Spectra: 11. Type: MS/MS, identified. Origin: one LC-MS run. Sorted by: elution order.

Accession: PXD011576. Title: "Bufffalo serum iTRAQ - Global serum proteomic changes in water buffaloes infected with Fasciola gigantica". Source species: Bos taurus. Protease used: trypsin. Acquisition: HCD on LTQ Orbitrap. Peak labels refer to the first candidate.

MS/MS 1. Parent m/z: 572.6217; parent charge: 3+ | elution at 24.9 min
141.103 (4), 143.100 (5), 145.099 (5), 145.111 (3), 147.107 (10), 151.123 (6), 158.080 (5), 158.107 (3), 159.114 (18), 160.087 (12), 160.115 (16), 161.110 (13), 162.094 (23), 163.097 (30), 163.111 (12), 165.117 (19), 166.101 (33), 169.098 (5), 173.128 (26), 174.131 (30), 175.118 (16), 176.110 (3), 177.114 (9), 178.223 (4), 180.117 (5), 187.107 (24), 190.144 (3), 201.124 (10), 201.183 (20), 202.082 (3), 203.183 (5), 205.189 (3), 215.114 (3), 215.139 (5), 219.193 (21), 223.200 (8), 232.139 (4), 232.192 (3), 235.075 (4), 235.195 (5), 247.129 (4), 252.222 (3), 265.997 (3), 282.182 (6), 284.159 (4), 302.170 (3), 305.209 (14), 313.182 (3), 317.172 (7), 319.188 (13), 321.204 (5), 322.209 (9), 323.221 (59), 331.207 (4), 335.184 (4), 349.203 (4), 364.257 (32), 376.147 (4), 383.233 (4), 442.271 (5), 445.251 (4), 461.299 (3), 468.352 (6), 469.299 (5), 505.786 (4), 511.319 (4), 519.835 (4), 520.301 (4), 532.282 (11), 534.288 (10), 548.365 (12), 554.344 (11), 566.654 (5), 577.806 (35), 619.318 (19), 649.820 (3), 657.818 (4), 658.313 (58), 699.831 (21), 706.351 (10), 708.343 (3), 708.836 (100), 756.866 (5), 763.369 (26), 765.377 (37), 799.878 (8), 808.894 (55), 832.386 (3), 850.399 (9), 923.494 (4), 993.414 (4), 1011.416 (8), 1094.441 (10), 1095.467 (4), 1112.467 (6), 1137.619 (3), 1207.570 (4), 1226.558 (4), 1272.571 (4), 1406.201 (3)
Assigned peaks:
* 175.118 = y(1) +R
* 232.139 = y(2) +G
* 331.207 = y(3) +V
* 445.251 = y(4) +N
* 532.282 = y(5) +S
* 619.318 = y(6) +S
* 706.351 = y(7) +S
* 763.369 = y(8) +G
* 850.399 = y(9) +S
* 1011.416 = y(10) +C[+58.0055]
* 1112.467 = y(11) +T
* 215.114 = y(2)-NH3
* 832.386 = y(9)-H2O
* 993.414 = y(10)-H2O
* 1094.441 = y(11)-H2O
Candidates, best first:
#1 [+304.2054]-VSITC[+58.0055]SGSSSNVGR (good)

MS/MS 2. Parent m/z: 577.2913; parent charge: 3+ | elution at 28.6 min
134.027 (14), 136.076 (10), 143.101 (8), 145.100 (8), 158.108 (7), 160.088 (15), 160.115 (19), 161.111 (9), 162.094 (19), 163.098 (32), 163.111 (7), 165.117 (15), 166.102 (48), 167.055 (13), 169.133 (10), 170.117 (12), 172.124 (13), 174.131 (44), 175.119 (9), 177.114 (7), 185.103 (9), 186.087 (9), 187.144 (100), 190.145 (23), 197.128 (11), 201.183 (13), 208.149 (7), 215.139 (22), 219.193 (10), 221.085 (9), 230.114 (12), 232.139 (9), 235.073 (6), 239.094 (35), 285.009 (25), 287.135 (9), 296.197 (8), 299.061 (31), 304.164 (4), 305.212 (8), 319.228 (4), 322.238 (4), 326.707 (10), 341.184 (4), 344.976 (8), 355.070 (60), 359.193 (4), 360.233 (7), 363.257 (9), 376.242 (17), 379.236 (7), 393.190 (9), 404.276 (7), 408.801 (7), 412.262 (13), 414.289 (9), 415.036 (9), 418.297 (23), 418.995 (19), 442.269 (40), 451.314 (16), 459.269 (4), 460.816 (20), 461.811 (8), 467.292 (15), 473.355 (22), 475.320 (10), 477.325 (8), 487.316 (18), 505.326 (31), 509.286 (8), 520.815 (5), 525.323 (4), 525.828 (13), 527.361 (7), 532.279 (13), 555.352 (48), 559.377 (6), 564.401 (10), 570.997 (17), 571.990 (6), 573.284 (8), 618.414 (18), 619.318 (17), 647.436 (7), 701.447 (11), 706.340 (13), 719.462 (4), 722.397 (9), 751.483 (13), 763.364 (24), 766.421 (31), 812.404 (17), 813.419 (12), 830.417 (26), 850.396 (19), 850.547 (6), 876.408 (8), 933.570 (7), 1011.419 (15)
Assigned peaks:
* 175.119 = y(1) +R
* 232.139 = y(2) +G
* 532.279 = y(5) +SNV
* 619.318 = y(6) +S
* 706.340 = y(7) +S
* 763.364 = y(8) +G
* 850.396 = y(9) +S
* 1011.419 = y(10) +C[+58.0055]
* 418.297 = b(1) +[+304.2054]-I
* 505.326 = b(2) +S
* 618.414 = b(3) +I
* 719.462 = b(4) +T
* 487.316 = b(2)-H2O
* 701.447 = b(4)-H2O
* 477.325 = a(2)
* 305.212 = cleaved tag
Candidates, best first:
#1 [+304.2054]-ISITC[+58.0055]SGSSSNVGR (good)

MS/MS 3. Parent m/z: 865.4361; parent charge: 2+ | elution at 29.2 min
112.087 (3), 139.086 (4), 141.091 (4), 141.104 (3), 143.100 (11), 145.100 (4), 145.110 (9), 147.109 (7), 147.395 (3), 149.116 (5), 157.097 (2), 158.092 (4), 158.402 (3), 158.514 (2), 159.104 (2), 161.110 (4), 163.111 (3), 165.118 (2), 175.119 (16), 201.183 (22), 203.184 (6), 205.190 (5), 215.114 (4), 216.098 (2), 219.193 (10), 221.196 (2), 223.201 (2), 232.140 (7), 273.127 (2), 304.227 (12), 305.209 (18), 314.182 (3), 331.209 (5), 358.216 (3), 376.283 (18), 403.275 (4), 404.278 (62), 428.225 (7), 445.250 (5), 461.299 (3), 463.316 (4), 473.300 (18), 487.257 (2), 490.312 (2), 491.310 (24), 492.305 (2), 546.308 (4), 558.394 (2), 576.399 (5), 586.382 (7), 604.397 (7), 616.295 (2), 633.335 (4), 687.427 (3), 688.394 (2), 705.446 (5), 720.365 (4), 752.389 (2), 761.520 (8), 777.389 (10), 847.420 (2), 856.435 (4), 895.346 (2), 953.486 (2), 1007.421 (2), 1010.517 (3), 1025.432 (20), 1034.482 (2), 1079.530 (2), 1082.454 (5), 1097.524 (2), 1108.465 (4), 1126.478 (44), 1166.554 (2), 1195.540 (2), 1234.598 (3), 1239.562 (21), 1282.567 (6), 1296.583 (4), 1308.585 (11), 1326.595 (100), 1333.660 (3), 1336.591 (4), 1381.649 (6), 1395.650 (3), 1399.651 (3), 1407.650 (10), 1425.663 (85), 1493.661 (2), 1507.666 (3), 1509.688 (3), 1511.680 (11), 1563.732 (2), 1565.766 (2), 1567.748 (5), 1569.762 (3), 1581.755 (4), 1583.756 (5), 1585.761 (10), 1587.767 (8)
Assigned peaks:
* 175.119 = y(1) +R
* 232.140 = y(2) +G
* 633.335 = y(6)
* 720.365 = y(7) +S
* 777.389 = y(8) +G
* 1025.432 = y(10) +C[+58.0055]S
* 1126.478 = y(11) +T
* 1239.562 = y(12) +I
* 1326.595 = y(13) +S
* 404.278 = b(1) +[+304.2054]-V
* 491.310 = b(2) +S
* 604.397 = b(3) +I
* 705.446 = b(4) +T
* 953.486 = b(6) +C[+58.0055]S
* 1010.517 = b(7) +G
* 158.092 = y(1)-NH3
* 215.114 = y(2)-NH3
* 1007.421 = y(10)-H2O
* 1108.465 = y(11)-H2O
* 1308.585 = y(13)-H2O
* 473.300 = b(2)-H2O
* 586.382 = b(3)-H2O
* 687.427 = b(4)-H2O
* 1079.530 = b(8)-H2O
* 1166.554 = b(9)-H2O
* 376.283 = a(1)
* 463.316 = a(2)
* 576.399 = a(3)
* 856.435 = prec-H2O²⁺
* 112.087 = immonium R-NH3
Candidates, best first:
#1 [+304.2054]-VSITC[+58.0055]SGSSSNIGR (good)

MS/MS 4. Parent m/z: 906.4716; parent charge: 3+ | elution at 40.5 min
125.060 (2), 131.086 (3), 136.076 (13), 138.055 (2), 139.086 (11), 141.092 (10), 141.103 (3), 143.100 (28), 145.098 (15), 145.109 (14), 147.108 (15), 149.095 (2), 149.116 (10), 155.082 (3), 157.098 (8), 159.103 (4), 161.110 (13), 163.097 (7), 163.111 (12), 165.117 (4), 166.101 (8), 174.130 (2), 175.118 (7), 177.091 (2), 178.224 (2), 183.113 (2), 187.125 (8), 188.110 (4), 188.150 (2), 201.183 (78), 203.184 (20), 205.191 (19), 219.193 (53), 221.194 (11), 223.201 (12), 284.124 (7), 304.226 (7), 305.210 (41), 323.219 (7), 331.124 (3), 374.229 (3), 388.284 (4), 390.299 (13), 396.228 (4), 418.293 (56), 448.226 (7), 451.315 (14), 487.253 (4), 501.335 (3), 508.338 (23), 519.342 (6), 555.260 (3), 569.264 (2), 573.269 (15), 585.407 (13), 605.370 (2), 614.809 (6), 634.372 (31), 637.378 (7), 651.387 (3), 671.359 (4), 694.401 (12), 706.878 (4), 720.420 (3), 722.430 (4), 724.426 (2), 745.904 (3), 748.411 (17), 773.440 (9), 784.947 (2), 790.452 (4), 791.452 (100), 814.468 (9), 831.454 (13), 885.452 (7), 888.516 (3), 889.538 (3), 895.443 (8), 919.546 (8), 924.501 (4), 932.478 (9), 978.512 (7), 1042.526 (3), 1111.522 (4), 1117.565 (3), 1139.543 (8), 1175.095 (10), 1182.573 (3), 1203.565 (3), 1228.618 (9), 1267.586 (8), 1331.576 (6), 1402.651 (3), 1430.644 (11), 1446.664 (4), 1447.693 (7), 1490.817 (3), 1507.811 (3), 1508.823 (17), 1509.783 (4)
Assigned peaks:
* 451.315 = y(1) +K[+304.2054]
* 508.338 = y(2) +G
* 637.378 = y(3) +E
* 694.401 = y(4) +G
* 791.452 = y(5) +P
* 396.228 = y(5)²⁺
* 722.430 = y(8)²⁺ +GYK[+304.2054]
* 418.293 = b(1) +[+304.2054]-I
* 519.342 = b(2) +T
* 634.372 = b(3) +D
* 748.411 = b(4) +N
* 895.443 = b(5) +M[+15.9949]
* 1042.526 = b(6) +F
* 1331.576 = b(9) +C[+58.0055]AG
* 773.440 = y(5)-H2O
* 501.335 = b(2)-H2O
* 978.512 = b(6)-CH4SO
* 1267.586 = b(9)-CH4SO
* 1430.644 = b(10)-CH4SO
* 390.299 = a(1)
* 720.420 = a(4)
* 284.124 = PGE internal
* 331.124 = TDN internal
* 724.426 = AGYK[+304.2054] internal
* 136.076 = immonium Y
* 305.210 = cleaved tag
Candidates, best first:
#1 [+304.2054]-ITDNM[+15.9949]FC[+58.0055]AGYK[+304.2054]PGEGK[+304.2054] (good)

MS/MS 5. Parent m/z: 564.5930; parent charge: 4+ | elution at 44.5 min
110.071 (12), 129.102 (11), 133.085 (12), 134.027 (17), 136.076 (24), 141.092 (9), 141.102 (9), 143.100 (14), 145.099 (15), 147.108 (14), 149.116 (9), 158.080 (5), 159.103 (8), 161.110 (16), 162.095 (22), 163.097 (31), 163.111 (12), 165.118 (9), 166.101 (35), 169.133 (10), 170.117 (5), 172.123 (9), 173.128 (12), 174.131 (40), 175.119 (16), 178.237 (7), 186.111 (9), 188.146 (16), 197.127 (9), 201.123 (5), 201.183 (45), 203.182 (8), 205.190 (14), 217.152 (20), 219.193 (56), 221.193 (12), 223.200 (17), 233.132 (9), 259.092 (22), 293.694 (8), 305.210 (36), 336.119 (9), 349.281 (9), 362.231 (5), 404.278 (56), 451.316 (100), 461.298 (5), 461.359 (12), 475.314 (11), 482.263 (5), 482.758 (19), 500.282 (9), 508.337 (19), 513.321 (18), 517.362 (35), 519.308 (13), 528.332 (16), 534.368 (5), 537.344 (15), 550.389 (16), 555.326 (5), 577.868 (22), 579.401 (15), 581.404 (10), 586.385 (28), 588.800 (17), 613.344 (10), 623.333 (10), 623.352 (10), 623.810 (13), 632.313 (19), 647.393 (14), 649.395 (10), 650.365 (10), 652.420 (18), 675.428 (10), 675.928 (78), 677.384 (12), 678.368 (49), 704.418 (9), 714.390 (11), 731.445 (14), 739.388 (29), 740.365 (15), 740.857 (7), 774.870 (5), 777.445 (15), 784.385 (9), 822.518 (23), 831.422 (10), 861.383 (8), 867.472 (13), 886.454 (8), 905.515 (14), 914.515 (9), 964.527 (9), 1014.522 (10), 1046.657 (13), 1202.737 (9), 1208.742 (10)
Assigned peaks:
* 451.316 = y(1) +K[+304.2054]
* 508.337 = y(2) +G
* 528.332 = y(4)²⁺ +K[+304.2054]D
* 577.868 = y(5)²⁺ +V
* 675.928 = y(7)²⁺ +PV
* 404.278 = b(1) +[+304.2054]-V
* 517.362 = b(2) +I
* 678.368 = b(3) +C[+58.0055]
* 777.445 = b(4) +V
* 731.445 = y(8)-NH3²⁺
* 704.418 = VK[+304.2054]DG internal
* 305.210 = cleaved tag
Candidates, best first:
#1 [+304.2054]-VIC[+58.0055]VQPVVK[+304.2054]DGK[+304.2054] (good)

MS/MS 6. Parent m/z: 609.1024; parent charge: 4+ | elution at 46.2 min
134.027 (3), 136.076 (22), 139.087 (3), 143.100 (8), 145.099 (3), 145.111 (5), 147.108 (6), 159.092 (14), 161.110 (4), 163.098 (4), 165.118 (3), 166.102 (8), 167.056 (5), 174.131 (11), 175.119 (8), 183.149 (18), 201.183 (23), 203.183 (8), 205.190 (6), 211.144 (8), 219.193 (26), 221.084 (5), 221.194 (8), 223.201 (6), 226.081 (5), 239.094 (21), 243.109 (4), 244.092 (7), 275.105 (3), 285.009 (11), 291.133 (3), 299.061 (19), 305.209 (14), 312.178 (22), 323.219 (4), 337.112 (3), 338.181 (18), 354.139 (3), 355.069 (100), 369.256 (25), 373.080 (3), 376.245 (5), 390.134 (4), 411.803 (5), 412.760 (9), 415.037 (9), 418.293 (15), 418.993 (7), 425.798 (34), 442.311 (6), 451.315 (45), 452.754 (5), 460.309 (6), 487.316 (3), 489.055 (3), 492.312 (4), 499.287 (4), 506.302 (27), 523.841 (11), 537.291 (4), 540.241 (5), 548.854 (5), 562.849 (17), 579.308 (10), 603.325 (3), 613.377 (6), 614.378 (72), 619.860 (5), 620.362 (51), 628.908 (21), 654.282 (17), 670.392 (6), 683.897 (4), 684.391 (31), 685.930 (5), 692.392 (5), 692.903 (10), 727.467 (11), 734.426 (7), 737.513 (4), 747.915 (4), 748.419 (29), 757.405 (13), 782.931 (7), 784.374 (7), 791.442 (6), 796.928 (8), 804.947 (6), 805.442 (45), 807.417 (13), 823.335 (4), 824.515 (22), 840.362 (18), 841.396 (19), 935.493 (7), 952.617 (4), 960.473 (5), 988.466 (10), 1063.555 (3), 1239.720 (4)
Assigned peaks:
* 451.315 = y(1) +K[+304.2054]
* 614.378 = y(2) +Y
* 727.467 = y(3) +L
* 824.515 = y(4) +P
* 412.760 = y(4)²⁺
* 737.513 = b(1) +[+304.2054]-K[+304.2054]
* 369.256 = b(1)²⁺
* 425.798 = b(2)²⁺ +I
* 506.302 = b(3)²⁺ +C[+58.0055]
* 562.849 = b(4)²⁺ +L
* 1239.720 = b(5) +D
* 620.362 = b(5)²⁺
* 684.391 = b(6)²⁺ +Q
* 748.419 = b(7)²⁺ +Q
* 805.442 = b(8)²⁺ +N
* 796.928 = b(8)-NH3²⁺
* 136.076 = immonium Y
* 305.209 = cleaved tag
Candidates, best first:
#1 [+304.2054]-K[+304.2054]IC[+58.0055]LDQQNPLYK[+304.2054] (good)

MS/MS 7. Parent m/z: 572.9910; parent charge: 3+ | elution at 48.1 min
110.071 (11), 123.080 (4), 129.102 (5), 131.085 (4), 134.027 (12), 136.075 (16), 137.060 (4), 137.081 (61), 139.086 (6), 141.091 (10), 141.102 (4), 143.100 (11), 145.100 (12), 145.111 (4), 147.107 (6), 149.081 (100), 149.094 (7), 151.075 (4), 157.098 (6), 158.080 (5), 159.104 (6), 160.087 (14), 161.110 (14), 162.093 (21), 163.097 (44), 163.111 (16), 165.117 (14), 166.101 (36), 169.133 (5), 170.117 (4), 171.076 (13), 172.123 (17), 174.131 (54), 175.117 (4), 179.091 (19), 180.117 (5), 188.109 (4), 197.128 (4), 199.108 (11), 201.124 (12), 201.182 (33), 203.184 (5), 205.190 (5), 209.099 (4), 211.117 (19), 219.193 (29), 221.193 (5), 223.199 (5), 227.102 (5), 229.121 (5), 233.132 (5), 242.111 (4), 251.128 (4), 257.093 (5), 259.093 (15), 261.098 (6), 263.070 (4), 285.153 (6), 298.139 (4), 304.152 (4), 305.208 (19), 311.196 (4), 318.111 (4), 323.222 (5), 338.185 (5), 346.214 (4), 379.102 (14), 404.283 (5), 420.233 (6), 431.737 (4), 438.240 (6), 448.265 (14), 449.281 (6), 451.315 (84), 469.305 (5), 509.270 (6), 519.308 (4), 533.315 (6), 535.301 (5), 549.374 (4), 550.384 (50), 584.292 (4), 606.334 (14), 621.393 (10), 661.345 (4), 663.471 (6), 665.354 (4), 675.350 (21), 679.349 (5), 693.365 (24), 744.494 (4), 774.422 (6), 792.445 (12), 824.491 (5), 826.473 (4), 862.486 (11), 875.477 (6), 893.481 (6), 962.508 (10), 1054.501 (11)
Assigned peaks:
* 451.315 = y(1) +K[+304.2054]
* 550.384 = y(2) +V
* 663.471 = y(3) +L
* 824.491 = y(4) +C[+58.0055]
* 693.365 = b(4)
* 792.445 = b(5) +V
* 893.481 = b(6) +T
* 1054.501 = b(7) +C[+58.0055]
* 675.350 = b(4)-H2O
* 774.422 = b(5)-H2O
* 875.477 = b(6)-H2O
Candidates, best first:
#1 [+304.2054]-ESATVTC[+58.0055]LVK[+304.2054] (good)

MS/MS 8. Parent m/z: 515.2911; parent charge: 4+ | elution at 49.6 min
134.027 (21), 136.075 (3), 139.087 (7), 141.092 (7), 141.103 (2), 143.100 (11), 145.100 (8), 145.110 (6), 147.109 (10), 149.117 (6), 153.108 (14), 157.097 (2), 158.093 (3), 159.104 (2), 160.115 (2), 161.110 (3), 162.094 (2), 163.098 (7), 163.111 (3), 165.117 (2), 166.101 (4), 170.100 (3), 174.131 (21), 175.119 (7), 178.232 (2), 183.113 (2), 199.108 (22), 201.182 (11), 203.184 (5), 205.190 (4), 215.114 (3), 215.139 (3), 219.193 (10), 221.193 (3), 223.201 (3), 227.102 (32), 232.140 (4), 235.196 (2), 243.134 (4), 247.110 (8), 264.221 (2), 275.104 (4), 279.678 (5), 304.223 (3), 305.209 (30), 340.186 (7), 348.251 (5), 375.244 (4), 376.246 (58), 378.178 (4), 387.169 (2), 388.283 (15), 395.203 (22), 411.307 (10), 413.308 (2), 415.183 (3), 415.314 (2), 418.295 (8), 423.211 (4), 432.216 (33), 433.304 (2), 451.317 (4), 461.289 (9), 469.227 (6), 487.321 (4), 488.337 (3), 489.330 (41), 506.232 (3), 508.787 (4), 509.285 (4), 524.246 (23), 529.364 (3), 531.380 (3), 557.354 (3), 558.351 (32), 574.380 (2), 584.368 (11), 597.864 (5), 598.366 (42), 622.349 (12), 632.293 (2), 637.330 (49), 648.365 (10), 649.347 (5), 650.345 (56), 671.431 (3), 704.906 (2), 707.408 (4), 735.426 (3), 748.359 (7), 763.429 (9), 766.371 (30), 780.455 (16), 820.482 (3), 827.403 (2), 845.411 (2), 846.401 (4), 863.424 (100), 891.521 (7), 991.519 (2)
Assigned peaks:
* 175.119 = y(1) +R
* 232.140 = y(2) +G
* 395.203 = y(3) +Y
* 524.246 = y(4) +E
* 637.330 = y(5) +I
* 766.371 = y(6) +E
* 863.424 = y(7) +P
* 432.216 = y(7)²⁺
* 648.365 = y(8)²⁺ +K[+304.2054]
* 704.906 = y(9)²⁺ +L
* 376.246 = b(1) +[+304.2054]-A
* 489.330 = b(2) +L
* 650.345 = b(3) +C[+58.0055]
* 763.429 = b(4) +L
* 598.366 = b(5)²⁺ +K[+304.2054]
* 158.093 = y(1)-NH3
* 215.114 = y(2)-NH3
* 378.178 = y(3)-NH3
* 506.232 = y(4)-H2O
* 748.359 = y(6)-H2O
* 845.411 = y(7)-H2O
* 846.401 = y(7)-NH3
* 423.211 = y(7)-H2O²⁺
* 348.251 = a(1)
* 622.349 = a(3)
* 199.108 = PE-CO internal
* 215.139 = EI-CO internal
* 227.102 = PE internal
* 243.134 = EI internal
* 247.110 = LC[+58.0055]-CO internal
* 275.104 = LC[+58.0055] internal
* 340.186 = PEI internal
* 469.227 = PEIE internal
* 632.293 = PEIEY internal
* 707.408 = C[+58.0055]LK[+304.2054] internal
* 136.075 = immonium Y
Candidates, best first:
#1 [+304.2054]-ALC[+58.0055]LK[+304.2054]PEIEYGR (good)

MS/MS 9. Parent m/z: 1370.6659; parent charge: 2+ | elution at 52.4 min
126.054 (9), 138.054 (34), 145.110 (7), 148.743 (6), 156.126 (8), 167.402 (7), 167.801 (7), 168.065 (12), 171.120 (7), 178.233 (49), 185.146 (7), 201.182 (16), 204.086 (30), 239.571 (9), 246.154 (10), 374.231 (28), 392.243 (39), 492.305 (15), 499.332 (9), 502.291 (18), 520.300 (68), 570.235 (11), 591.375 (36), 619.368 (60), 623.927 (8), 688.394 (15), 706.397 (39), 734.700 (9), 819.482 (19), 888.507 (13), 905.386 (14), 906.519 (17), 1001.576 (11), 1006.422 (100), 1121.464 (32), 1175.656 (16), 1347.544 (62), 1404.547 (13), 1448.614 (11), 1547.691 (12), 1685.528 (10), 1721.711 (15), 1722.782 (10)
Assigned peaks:
* 246.154 = y(2) +AR
* 570.235 = y(4) +YC[+58.0055]
* 905.386 = y(7) +ATY
* 1547.691 = y(13)
* 1721.711 = y(15) +SS
* 392.243 = b(1) +[+304.2054]-S
* 520.300 = b(2) +Q
* 619.368 = b(3) +V
* 706.397 = b(4) +S
* 819.482 = b(5) +L
* 906.519 = b(6) +S
* 502.291 = b(2)-H2O
* 688.394 = b(4)-H2O
* 888.507 = b(6)-H2O
* 1001.576 = b(7)-H2O
* 1175.656 = b(9)-H2O
* 492.305 = a(2)
* 591.375 = a(3)
Candidates, best first:
#1 [+304.2054]-SQVSLSLSSLTPEDSATYYC[+58.0055]AR (good)

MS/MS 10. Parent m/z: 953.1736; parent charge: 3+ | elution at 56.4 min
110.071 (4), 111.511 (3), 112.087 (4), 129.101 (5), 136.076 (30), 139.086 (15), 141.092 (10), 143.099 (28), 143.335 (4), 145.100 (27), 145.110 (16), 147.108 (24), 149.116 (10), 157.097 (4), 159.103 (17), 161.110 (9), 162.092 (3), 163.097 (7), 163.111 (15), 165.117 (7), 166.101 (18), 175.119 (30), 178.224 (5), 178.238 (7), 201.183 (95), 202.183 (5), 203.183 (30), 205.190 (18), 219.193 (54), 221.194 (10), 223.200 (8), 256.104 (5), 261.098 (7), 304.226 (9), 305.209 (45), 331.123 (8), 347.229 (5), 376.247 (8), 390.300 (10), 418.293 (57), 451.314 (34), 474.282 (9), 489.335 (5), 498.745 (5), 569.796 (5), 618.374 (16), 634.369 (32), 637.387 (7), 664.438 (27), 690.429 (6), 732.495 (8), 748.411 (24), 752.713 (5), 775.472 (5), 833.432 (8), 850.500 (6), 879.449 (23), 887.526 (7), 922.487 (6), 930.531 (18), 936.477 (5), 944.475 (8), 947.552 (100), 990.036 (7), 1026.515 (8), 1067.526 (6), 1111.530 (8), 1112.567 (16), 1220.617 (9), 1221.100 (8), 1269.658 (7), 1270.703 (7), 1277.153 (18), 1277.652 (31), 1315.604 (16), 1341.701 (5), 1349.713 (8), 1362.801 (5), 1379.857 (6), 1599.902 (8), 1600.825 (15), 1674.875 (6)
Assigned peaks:
* 175.119 = y(1) +R
* 664.438 = y(3) +GK[+304.2054]
* 850.500 = y(5) +GE
* 947.552 = y(6) +P
* 474.282 = y(6)²⁺
* 1379.857 = y(7) +K[+304.2054]
* 690.429 = y(7)²⁺
* 990.036 = y(12)²⁺
* 1112.567 = y(14)²⁺ +NM
* 1220.617 = y(16)²⁺ +TD
* 418.293 = b(1) +[+304.2054]-I
* 634.369 = b(3) +TD
* 748.411 = b(4) +N
* 879.449 = b(5) +M
* 1026.515 = b(6) +F
* 1315.604 = b(9) +C[+58.0055]AG
* 775.472 = y(4)-H2O
* 930.531 = y(6)-NH3
* 390.300 = a(1)
* 331.123 = TDN internal
* 112.087 = immonium R-NH3
* 136.076 = immonium Y
* 305.209 = cleaved tag
Candidates, best first:
#1 [+304.2054]-ITDNMFC[+58.0055]AGYK[+304.2054]PGEGK[+304.2054]R (good)

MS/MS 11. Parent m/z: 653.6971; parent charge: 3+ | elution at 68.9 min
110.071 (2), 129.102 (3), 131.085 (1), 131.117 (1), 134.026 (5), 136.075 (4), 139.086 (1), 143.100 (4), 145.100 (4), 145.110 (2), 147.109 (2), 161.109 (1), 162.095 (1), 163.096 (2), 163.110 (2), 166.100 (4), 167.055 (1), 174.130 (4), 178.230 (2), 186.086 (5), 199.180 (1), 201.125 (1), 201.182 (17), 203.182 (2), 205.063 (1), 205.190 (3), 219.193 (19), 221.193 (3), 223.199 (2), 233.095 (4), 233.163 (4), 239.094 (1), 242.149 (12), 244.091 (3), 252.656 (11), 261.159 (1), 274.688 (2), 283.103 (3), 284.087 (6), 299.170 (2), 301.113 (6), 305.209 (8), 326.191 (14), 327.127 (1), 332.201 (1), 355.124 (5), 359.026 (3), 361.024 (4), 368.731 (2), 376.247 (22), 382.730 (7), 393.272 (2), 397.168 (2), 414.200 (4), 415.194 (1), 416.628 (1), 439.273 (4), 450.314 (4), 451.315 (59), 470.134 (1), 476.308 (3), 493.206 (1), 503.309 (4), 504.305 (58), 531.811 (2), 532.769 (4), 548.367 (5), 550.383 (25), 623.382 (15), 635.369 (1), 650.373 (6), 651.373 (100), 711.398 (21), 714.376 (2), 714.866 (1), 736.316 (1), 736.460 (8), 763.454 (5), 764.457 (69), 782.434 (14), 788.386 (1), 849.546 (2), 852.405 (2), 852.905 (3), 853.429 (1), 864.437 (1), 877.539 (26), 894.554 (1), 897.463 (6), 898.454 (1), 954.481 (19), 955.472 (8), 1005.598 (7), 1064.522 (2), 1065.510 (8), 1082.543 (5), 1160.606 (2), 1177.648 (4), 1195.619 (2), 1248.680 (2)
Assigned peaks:
* 451.315 = y(1) +K[+304.2054]
* 550.383 = y(2) +V
* 711.398 = y(3) +C[+58.0055]
* 782.434 = y(4) +A
* 897.463 = y(5) +D
* 954.481 = y(6) +G
* 1082.543 = y(7) +Q
* 1195.619 = y(8) +L
* 376.247 = b(1) +[+304.2054]-A
* 504.305 = b(2) +Q
* 651.373 = b(3) +F
* 764.457 = b(4) +I
* 877.539 = b(5) +L
* 1005.598 = b(6) +Q
* 1177.648 = b(8) +GD
* 1248.680 = b(9) +A
* 1064.522 = y(7)-H2O
* 1065.510 = y(7)-NH3
* 532.769 = y(7)-H2O²⁺
* 476.308 = a(2)
* 623.382 = a(3)
* 736.460 = a(4)
* 849.546 = a(5)
* 186.086 = QG internal
* 233.163 = FI-CO internal
* 242.149 = LQ internal
* 244.091 = GDA internal
* 261.159 = FI internal
* 299.170 = LQG internal
* 301.113 = QGD internal
* 305.209 = cleaved tag
Candidates, best first:
#1 [+304.2054]-AQFILQGDAC[+58.0055]VK[+304.2054] (good)